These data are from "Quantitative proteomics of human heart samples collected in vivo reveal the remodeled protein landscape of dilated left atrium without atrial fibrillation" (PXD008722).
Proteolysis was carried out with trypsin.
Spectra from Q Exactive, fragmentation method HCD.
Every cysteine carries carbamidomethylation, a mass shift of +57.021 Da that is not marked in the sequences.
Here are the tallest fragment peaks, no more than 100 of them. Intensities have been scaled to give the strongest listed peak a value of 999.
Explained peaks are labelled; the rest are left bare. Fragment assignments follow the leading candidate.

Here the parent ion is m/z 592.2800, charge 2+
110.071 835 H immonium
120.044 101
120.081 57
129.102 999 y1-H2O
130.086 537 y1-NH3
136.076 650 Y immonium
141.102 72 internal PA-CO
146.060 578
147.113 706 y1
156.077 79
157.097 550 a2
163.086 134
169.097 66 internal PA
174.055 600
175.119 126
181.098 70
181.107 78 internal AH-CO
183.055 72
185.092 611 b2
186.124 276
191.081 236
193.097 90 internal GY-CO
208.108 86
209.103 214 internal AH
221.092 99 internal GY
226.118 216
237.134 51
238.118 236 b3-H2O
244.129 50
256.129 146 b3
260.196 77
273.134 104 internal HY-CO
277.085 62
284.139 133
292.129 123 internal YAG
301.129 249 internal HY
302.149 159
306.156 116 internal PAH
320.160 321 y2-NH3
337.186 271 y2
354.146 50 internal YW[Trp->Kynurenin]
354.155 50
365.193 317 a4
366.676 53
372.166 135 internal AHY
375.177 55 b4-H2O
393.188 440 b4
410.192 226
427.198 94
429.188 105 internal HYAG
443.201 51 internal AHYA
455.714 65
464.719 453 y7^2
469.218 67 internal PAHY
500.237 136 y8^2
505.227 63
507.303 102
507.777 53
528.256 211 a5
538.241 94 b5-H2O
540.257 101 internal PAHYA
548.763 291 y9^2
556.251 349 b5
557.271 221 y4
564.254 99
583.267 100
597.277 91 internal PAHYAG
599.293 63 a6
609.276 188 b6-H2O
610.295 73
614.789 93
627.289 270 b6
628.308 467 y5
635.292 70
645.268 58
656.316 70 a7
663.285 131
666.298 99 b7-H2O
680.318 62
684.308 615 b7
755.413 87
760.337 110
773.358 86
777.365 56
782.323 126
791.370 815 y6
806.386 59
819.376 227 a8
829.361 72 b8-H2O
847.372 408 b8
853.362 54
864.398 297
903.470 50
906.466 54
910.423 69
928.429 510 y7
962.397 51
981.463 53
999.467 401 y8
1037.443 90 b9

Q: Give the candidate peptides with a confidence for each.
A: SPAHYAGYW[Trp->Kynurenin]K
How sure: 90%

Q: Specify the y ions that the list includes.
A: y1, y2, y4, y5, y6, y7, y8 and y9.

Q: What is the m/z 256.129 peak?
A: The peak at m/z 256.129 belongs to b3, i.e. the first 3 residues (SPA), charge 1+.

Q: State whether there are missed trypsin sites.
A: Missed cleavages: none.

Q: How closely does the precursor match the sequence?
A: The m/z should be 592.2802 in theory, so the error is -0.3 ppm.